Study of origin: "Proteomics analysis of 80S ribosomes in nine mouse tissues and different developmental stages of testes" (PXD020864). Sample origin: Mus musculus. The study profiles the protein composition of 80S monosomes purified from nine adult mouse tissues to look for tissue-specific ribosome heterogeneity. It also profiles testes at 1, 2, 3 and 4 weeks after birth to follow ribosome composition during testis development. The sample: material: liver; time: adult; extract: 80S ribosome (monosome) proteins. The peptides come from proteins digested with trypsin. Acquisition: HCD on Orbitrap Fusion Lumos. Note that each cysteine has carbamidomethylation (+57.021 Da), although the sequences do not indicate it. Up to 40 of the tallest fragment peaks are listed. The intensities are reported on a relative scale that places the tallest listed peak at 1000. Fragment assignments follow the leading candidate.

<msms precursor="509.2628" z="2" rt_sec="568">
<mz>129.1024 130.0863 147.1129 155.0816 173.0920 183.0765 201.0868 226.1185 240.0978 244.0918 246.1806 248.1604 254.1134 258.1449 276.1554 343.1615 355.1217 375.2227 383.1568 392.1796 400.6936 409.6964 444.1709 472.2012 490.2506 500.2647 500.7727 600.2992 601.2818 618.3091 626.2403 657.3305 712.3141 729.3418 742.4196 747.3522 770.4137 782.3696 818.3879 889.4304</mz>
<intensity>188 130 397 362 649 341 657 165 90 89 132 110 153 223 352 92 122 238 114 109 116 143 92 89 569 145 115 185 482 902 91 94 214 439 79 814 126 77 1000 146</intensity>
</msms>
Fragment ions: 147.11 y(1), 246.18 y(2), 343.16 b(3), 472.20 b(4), 600.30 b(5), 129.10 y(1)-H2O, 130.09 y(1)-NH3, 500.26 prec-H2O(2+)
Peptide call: NDLEKGDVK, 90%
Calculated mass: 1016.5138 Da; Source protein: Coatomer subunit beta (Copb1, Q9JIF7); Location: 28-36; Organism: Mus musculus; Neutral mass: 1016.511 Da; Order not shown by the fragments: N1-L3, G6-D7
Likely co-fragmented peptide: EAAEQDVEK [z=2] - 201.09 b(2), 276.16 y(2), 375.22 y(3), 490.25 y(4), 618.31 y(5), 747.35 y(6), 818.39 y(7), 889.43 y(8)